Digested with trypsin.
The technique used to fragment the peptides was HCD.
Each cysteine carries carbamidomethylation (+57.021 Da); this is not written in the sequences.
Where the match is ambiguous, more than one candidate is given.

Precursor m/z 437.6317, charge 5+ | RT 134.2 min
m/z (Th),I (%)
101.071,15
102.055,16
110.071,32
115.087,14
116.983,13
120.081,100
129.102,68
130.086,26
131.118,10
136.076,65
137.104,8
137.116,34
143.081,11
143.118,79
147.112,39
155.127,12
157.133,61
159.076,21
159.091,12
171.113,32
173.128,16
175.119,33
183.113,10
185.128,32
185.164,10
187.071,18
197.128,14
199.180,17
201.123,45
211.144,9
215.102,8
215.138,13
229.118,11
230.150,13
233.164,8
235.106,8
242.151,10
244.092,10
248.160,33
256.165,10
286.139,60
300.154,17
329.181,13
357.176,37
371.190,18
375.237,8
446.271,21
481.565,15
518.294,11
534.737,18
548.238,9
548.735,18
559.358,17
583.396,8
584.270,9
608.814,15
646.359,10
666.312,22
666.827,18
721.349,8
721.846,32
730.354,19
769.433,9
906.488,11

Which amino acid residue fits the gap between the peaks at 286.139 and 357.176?
It works out to 71.037, which fits alanine (A) (residue mass 71.037).

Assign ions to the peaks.
101.071	imm Q
102.055	imm E
110.071	imm H
115.087	internal AA-CO
120.081	imm F
129.102	y1-H2O
130.086	y1-NH3
136.076	imm Y
143.081	internal AA
143.118	a2
147.112	y1
157.133	internal AL-CO
159.076	internal DA-CO
171.113	b2
173.128	internal VT-CO
183.113	internal VT-H2O
185.128	internal AL
187.071	internal DA
201.123	internal VT
215.102	internal VD
230.150	y2-H2O
242.151	internal LQ
244.092	internal QD
248.160	y2
256.165	internal ALA
286.139	b3
300.154	internal DAL
329.181	a4
357.176	b4
371.190	internal DALA
608.814	y9++
721.349	y11-H2O++
721.846	y11-NH3++
730.354	y11++
769.433	y6
906.488	y7

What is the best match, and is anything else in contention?
AVDALAALQDFYHREHVTK - 0.99

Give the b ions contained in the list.
b2, b3 and b4.

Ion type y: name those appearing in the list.
y1, y2, y6, y7, y9 and y11.